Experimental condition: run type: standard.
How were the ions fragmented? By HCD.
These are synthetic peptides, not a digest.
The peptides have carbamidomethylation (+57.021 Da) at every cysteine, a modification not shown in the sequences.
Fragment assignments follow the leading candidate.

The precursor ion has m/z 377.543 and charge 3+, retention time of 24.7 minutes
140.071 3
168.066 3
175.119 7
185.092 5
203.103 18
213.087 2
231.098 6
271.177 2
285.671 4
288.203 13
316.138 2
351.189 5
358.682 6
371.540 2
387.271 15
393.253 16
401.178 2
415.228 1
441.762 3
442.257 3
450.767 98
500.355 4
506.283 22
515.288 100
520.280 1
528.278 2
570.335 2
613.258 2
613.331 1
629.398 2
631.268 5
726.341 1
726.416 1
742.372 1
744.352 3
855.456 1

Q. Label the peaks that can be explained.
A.
175.119 y1
288.203 y2
387.271 y3
500.355 y4
629.398 y5
393.253 y6 2+
450.767 y7 2+
515.288 y8 2+
231.098 b2
631.268 b5
316.138 b5 2+
744.352 b6
271.177 y2-NH3
441.762 y7-H2O 2+
442.257 y7-NH3 2+
506.283 y8-H2O 2+
213.087 b2-H2O
613.258 b5-H2O
726.341 b6-H2O
203.103 a2
371.540 precursor-H2O 3+
401.178 EDR internal

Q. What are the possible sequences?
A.
1. TEDRELVLR (firm)

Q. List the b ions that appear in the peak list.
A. b2, b5 and b6.

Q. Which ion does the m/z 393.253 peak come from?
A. m/z 393.253 represents y6 2+, namely the last 6 residues (RELVLR), charge 2+.

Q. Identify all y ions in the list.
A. y1, y2, y3, y4, y5, y6, y7 and y8.

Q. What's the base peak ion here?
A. m/z 515.288, ion y8 2+, the last 8 residues (EDRELVLR), charge 2+.